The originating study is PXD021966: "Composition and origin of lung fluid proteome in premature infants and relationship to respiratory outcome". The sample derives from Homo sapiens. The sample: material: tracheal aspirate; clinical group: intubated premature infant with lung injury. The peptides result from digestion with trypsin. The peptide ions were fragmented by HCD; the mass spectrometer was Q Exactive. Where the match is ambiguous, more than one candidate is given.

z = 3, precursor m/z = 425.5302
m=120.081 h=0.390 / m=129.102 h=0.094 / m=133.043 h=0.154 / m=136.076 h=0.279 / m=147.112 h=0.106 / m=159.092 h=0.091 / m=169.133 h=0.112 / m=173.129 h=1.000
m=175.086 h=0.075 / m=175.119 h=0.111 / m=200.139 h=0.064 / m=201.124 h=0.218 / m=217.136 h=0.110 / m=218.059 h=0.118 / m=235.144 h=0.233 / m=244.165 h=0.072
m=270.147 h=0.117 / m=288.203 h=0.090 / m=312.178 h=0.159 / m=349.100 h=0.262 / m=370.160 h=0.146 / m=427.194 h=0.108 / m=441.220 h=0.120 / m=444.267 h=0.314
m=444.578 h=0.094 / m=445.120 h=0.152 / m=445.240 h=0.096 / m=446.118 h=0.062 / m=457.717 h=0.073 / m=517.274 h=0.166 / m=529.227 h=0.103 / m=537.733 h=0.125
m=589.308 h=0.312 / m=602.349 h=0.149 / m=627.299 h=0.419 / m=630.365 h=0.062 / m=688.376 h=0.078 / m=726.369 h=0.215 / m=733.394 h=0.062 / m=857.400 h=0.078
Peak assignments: 175.119 -> y1+ +R, 312.178 -> y2+ +H, 441.220 -> y3+ +E, 627.299 -> y4+ +W, 726.369 -> y5+ +V, 857.400 -> y6+ +M, 457.717 -> y7++ +G, 537.733 -> y8++ +C(+57.02), 201.124 -> b2+ +SL, 173.129 -> a2+, 349.100 -> int C(+57.02)GM, 133.043 -> Imm-C(cam), 159.092 -> Imm-W
Rank 1: SLC(+57.02)GMVWEHR
Posterior probability: 0.99
Elemental formula: C54H83N17O15S2
Mass error: -0.6 ppm
Bonds covered: 8 of 9
Protein match: Complement factor B (CFB, P00751)
Location: 476-485
Stretches of unproven order: S1-L2